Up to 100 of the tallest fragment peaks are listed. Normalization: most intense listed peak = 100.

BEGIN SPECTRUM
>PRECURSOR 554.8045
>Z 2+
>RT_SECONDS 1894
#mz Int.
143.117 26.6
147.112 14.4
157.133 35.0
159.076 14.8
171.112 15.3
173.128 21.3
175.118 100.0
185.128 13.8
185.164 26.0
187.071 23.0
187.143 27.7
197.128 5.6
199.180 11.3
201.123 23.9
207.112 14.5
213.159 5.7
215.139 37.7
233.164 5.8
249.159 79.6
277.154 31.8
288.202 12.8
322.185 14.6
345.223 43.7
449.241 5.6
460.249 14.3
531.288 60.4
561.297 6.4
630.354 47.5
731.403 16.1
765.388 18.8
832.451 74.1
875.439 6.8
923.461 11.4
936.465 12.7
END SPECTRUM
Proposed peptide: LYTTVADGLR (0.99)
Modified residues: none
Elemental formula: C49H81N13O16
Calculated monoisotopic mass: 1107.5924 Da
Mass error: +1.8 ppm
Bond coverage: 8 of 9
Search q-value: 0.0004
Measured neutral mass: 1107.594 Da
Residues whose order the peaks leave open: L1-Y2
Fragment assignments: 175.118 (y1), 288.202 (y2), 345.223 (y3), 460.249 (y4), 531.288 (y5), 630.354 (y6), 731.403 (y7), 832.451 (y8), 277.154 (b2), 249.159 (a2), 143.117 (internal VA-CO), 159.076 (internal AD-CO), 171.112 (internal VA), 173.128 (internal TV-CO), 187.071 (internal AD), 201.123 (internal TV)

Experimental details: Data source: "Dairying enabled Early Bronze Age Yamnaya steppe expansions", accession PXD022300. Conditions of this sample: organism: Homo sapiens; material: dental calculus (ancient). Enzyme: trypsin. Which instrument? Q Exactive HF.